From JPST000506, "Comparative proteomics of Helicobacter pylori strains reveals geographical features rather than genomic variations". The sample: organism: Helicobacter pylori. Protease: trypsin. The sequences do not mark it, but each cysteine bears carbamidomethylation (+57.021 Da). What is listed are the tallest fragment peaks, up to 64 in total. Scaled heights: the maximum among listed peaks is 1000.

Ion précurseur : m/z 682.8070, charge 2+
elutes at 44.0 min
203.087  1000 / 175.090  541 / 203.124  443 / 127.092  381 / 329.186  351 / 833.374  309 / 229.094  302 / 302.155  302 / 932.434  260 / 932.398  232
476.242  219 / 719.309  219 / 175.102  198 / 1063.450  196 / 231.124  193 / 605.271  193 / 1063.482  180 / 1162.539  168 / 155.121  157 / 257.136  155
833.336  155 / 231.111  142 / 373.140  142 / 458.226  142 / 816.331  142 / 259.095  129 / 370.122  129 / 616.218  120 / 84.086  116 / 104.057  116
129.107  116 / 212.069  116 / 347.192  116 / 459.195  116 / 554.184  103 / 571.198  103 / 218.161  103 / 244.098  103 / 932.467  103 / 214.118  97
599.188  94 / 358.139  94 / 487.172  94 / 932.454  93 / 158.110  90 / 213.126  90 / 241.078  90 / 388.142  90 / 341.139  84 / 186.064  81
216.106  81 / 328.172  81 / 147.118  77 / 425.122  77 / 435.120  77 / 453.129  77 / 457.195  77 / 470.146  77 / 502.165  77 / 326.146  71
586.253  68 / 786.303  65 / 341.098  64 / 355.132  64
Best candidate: AMVMVNNEEEAK - 0.99
Formula: C55H93N15O21S2
Calculated mass: 1363.6112 Da
Error: -8.6 ppm
Matched intensity: 47%
Bonds covered: 8 of 11
Measured neutral mass: 1363.599 Da
Residues the ladder does not order: A1-M2, E10-K12
Peak labels:
y3: 347.192
y4: 476.242
y5: 605.271
y6: 719.309
y7: 833.374
y8: 932.434
y9: 1063.482
y10: 1162.539
b2: 203.087
b3: 302.155
y3-H2O: 329.186
y4-H2O: 458.226
y7-NH3: 816.331
a2: 175.090
VN internal: 214.118
NN internal: 229.094
EE internal: 259.095
NNE internal: 358.139
NEE internal: 373.140